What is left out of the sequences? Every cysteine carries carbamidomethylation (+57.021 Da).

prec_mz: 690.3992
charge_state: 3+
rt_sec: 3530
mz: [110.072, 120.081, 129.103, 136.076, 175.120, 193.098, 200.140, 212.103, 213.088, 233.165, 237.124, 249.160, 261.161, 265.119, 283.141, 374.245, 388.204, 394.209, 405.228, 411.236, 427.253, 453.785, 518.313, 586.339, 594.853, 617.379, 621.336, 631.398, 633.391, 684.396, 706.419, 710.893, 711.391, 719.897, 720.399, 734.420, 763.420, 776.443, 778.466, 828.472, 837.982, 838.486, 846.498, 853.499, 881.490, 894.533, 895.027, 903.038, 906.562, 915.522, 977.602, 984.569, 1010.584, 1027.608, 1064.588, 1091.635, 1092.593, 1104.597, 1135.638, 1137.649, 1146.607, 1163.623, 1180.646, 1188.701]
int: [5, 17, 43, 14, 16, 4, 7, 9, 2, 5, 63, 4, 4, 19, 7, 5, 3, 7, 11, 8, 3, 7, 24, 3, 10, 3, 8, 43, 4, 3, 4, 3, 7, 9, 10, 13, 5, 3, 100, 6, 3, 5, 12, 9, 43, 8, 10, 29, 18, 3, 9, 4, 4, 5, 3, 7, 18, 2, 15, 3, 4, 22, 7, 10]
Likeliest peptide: TYLSRLFPNAKFLLMVR
How sure: confident, 99%
Elemental formula: C98H157N25O22S
Precursor mass error: +4.9 ppm
Explained intensity: 83%
Cleavages seen: 14 of 16
From protein: Protein-tyrosine sulfotransferase 1 (TPST1, O60507)
Position in protein: 168-184
Protein's organism: Homo sapiens
Neutral mass: 2068.176 Da
Peak labels: 120.08 [Imm-F], 136.08 [Imm-Y], 175.12 [y1+], 200.14 [int(AK)], 212.10 [int(PN)], 233.17 [int(LF-CO)], 237.12 [a2+], 261.16 [int(LF)], 265.12 [b2+], 283.14 [int(PNA)], 374.25 [int(FLL)], 388.20 [y3-NH3+], 405.23 [y3+], 411.24 [int(PNAK)], 453.79 [y7++], 518.31 [y4+], 586.34 [y10-NH3++], 594.85 [y10++], 621.34 [b5+], 631.40 [y5+], 684.40 [prec-H2O+++], 710.89 [b12-H2O++], 711.39 [b12-NH3++], 719.90 [b12++], 720.40 [b12++ 13C], 734.42 [b6+], 776.44 [b13++], 778.47 [y6+], 837.98 [y14-NH3++], 838.49 [y14-NH3++ 13C], 846.50 [y14++], 853.50 [a7+], 881.49 [b7+], 894.53 [y15-NH3++], 895.03 [y15-NH3++ 13C], 903.04 [y15++], 906.56 [y7+], 977.60 [y8+], 984.57 [y16++], 1064.59 [a9+], 1091.64 [y9+], 1092.59 [b9+], 1146.61 [b10-NH3+], 1163.62 [b10+], 1188.70 [y10+]

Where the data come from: The sample was prepared from Homo sapiens. Peptide fragmentation: HCD.